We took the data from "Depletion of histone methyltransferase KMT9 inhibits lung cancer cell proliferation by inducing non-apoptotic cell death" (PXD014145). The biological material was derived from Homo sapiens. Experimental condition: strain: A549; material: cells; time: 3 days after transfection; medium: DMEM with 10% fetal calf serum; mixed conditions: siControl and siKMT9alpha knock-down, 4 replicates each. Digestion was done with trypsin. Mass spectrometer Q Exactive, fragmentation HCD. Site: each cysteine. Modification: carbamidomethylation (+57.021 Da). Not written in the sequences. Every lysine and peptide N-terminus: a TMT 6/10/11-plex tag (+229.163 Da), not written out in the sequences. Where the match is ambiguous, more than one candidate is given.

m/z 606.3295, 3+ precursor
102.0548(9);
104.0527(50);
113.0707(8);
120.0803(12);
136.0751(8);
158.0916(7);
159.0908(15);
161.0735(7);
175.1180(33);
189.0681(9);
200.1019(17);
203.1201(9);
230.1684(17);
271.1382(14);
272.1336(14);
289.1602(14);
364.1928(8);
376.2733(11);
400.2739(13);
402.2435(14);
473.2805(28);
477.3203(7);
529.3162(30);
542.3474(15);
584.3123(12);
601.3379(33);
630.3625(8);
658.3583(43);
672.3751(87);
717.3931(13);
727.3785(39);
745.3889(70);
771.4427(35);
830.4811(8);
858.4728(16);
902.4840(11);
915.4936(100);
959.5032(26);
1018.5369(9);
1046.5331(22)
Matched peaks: y(1) +R = 175.12, y(2) +N = 289.16, y(3) +L = 402.24, y(4) +A = 473.28, y(5) +Q = 601.34, y(6) +A = 672.38, y(7) +V = 771.44, y(8) +M = 902.48, y(9) +G = 959.50, b(2) +GL = 400.27, b(3) +E = 529.32, b(4) +E = 658.36, b(5) +S = 745.39, b(6) +L = 858.47, b(7) +G = 915.49, b(8) +M = 1046.53, y(1)-NH3 = 158.09, y(2)-NH3 = 272.13, y(5)-NH3 = 584.31, b(5)-H2O = 727.38, a(4) = 630.36, a(5) = 717.39, a(6) = 830.48, a(8) = 1018.54, GM-CO internal = 161.07, GM internal = 189.07, AQ internal = 200.10, AQA internal = 271.14, imm(E) = 102.05, imm(M) = 104.05, intact tag = 230.17
Potential peptides: {"GLEESLGMVAQALNR": "99%"}
Modifications: only the fixed ones | Elemental formula: C74[13C]4H134N21[15N]O25S | Theoretical neutral mass: 1815.9716 Da | Precursor error: -2.7 ppm | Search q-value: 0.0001 | Source protein: Esterase OVCA2 (OVCA2, Q8WZ82) | Residues whose order the peaks leave open: G1-L2